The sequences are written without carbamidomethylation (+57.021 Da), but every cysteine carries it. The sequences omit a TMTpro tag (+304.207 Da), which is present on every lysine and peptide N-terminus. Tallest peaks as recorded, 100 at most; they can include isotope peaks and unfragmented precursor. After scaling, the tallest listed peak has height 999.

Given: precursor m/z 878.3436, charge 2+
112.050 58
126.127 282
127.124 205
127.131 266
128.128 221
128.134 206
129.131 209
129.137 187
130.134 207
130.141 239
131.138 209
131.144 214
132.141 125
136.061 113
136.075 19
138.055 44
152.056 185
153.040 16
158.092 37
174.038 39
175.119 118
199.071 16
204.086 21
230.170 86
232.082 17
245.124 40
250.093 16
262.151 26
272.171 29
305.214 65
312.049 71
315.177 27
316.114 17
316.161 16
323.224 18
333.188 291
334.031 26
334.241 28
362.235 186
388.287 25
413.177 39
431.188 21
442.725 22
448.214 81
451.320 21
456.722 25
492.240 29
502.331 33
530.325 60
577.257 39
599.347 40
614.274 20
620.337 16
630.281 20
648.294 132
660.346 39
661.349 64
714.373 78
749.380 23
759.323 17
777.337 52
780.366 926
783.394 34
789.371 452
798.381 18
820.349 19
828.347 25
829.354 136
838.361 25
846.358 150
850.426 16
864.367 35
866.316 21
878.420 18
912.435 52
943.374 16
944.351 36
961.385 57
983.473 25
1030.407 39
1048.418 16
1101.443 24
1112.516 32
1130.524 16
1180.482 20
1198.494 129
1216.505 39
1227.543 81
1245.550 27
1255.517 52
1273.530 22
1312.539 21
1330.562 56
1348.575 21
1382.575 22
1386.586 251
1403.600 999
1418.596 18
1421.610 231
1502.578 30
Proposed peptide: GPAS(ph)DS(ph)EAEDASR, very high
Mods: phosphorylation on S4 and phosphorylation on S6 | Error: +0.2 ppm | Explained intensity: 47% | Bonds covered: 9 of 12 | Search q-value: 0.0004
What each peak is:
tag reporter 126.127
tag reporter 127.124
tag reporter 127.131
tag reporter 128.128
tag reporter 128.134
tag reporter 129.131
tag reporter 129.137
tag reporter 130.134
tag reporter 130.141
tag reporter 131.138
tag reporter 131.144
tag reporter 132.141
y1-NH3 158.092
y1 175.119
y2-NH3 245.124
y2 262.151
tag ion 305.214
y3-H2O 315.177
internal AED 316.114
y3-NH3 316.161
y3 333.188
a1 334.241
b1 362.235
y4-NH3 431.188
y4 448.214
a3 502.331
b3 530.325
y5 577.257
b4-H3PO4 599.347
y6-H2O 630.281
y6 648.294
b5-H3PO4 714.373
y7-H2O 759.323
y7 777.337
p-H3PO4++ 829.354
y8-H3PO4 846.358
y9-H3PO4 961.385

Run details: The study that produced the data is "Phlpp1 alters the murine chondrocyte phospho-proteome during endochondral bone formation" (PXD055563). Sample origin: Mus musculus. Experimental condition: material: chondrocytes; extract: phosphopeptide enriched (Fe-NTA); fraction: 07. Protease used: trypsin. What were the spectra measured on? Orbitrap Fusion Lumos.